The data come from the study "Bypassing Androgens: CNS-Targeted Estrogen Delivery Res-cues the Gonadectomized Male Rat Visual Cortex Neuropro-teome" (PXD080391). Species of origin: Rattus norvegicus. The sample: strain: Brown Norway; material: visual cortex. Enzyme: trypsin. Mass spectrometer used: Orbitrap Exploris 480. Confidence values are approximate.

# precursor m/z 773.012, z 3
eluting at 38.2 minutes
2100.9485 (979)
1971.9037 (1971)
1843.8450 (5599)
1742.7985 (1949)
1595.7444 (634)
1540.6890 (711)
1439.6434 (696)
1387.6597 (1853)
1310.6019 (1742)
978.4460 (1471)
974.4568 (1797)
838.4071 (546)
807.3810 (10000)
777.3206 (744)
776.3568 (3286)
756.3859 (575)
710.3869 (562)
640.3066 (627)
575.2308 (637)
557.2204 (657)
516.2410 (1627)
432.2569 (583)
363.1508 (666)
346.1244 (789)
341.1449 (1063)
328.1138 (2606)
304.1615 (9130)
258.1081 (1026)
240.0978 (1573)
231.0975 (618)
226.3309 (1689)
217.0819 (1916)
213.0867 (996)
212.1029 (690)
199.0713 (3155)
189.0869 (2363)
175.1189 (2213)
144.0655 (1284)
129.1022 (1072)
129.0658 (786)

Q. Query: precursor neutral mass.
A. The neutral mass is 2316.014 Da, from (m/z − 1.00728) × 3.

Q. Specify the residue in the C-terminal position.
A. Arginine [R].

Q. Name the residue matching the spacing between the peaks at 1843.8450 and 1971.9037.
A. The gap amounts to 128.0587; the matching residue is glutamine (Q) at residue mass 128.0586.

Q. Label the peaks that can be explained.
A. y1 at 175.1189, y2 at 304.1615, y4 at 516.2410, y6 at 776.3568, y8 at 974.4568, y11 at 1387.6597, y13 2+ at 807.3810, y14 at 1742.7985, y15 at 1843.8450, y16 at 1971.9037, y17 at 2100.9485, b2 at 217.0819, b3 at 346.1244, b5 at 575.2308, y13-H2O at 1595.7444, b2-H2O at 199.0713, b3-H2O at 328.1138, b5-H2O at 557.2204, a2 at 189.0869, internal PD at 213.0867, internal TE at 231.0975, internal EQ-H2O at 240.0978, internal EQ at 258.1081, internal PEQRE at 640.3066

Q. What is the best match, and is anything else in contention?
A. DTEQTEPEQREPTPYPDER
Match probability: 0.99

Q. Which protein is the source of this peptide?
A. Microtubule-associated protein 1A (Map1a, P34926), residues 1911 to 1929 (not unique: other genes encoding it, 1).

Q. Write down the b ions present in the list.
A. b2, b3 and b5.